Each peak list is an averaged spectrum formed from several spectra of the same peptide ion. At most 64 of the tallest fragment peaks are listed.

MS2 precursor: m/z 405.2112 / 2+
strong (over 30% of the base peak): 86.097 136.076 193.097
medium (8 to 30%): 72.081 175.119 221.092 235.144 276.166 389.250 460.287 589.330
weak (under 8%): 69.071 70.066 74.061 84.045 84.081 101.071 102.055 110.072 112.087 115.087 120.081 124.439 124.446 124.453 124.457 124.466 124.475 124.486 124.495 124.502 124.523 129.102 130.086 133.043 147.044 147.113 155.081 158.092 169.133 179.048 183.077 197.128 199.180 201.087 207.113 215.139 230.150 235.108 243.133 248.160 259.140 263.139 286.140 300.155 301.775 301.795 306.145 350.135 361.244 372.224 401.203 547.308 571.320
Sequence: GYEALTR
Match probability: 99%
Lower-ranked matches: none found
PTMs: none
Formula: C35H56N10O12
Monoisotopic mass: 808.4079 Da
Explained intensity: 66%
Backbone bonds with an ion: 5 of 6
Source protein: ATP-dependent DNA helicase Rep (rep, P09980)
Species: Escherichia coli
Residues whose order the peaks leave open: G1-Y2
Peaks accounted for: 74.061: imm. T, 84.045: imm. E-H2O, 86.097: imm. L/I, 102.055: imm. E, 112.087: imm. R-NH3, 136.076: imm. Y, 158.092: y1-NH3, 175.119: y1, 183.077: int. EA-H2O, 193.097: a2, 197.128: int. LT-H2O, 201.087: int. EA, 215.139: int. LT, 221.092: b2, 259.140: y2-NH3, 276.166: y2, 350.135: b3, 372.224: y3-NH3, 389.250: y3, 460.287: y4, 571.320: y5-H2O, 589.330: y5

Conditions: Origin (species): Escherichia coli. Fragmentation = HCD.